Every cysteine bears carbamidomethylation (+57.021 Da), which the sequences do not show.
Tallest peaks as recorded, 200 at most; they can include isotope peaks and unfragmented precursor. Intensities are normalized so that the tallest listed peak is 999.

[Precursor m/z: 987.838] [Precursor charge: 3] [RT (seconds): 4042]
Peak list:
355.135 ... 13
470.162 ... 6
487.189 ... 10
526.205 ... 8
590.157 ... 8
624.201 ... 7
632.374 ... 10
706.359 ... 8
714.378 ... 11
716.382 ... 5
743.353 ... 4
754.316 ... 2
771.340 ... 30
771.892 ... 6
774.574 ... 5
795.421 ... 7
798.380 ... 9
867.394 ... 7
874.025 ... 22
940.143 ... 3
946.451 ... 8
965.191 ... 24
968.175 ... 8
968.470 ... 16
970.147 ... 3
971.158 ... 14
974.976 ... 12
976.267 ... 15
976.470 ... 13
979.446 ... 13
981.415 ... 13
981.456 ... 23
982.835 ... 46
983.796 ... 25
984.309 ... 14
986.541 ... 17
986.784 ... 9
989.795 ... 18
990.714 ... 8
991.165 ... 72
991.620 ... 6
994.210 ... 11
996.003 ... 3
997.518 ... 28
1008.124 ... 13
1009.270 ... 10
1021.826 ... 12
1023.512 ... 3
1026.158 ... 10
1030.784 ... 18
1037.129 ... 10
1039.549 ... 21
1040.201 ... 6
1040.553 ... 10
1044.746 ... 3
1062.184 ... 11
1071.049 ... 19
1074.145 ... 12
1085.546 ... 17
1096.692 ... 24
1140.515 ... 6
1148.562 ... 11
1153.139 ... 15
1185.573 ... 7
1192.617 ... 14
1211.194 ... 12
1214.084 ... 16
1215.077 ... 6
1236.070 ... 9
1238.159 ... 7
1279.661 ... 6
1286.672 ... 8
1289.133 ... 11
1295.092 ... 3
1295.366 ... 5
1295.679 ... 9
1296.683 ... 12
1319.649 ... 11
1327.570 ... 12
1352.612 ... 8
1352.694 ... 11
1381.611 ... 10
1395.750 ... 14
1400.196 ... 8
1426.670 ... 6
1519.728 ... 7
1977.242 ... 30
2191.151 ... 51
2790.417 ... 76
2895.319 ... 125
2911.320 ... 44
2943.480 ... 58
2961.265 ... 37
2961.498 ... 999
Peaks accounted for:
| m/z | ion |
|---|---|
| 632.374 | y5 |
| 795.421 | y6 |
| 1039.549 | y18++ |
| 2191.151 | y19 |
| 1238.159 | y22++ |
| 2790.417 | y25 |
| 487.189 | b5 |
| 771.340 | b8 |
| 997.518 | b10 |
| 1426.670 | b14 |
| 1286.672 | y23-NH3++ |
| 355.135 | b4-H2O |
| 470.162 | b5-NH3 |
| 526.205 | b6-H2O |
| 754.316 | b8-NH3 |
| 867.394 | b9-NH3 |
| 2961.498 | precursor |
Leading candidate: GNSNNGNILINSNNGEALKELYEDKIK (confidence 60%); else none of these (confidence 40%)
Observed mass: 2960.492 Da

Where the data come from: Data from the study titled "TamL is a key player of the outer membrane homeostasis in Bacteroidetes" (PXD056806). The specimen is from Flavobacterium johnsoniae. Sample details: medium: CYE medium. Proteolysis: trypsin. The spectra were recorded on timsTOF Pro.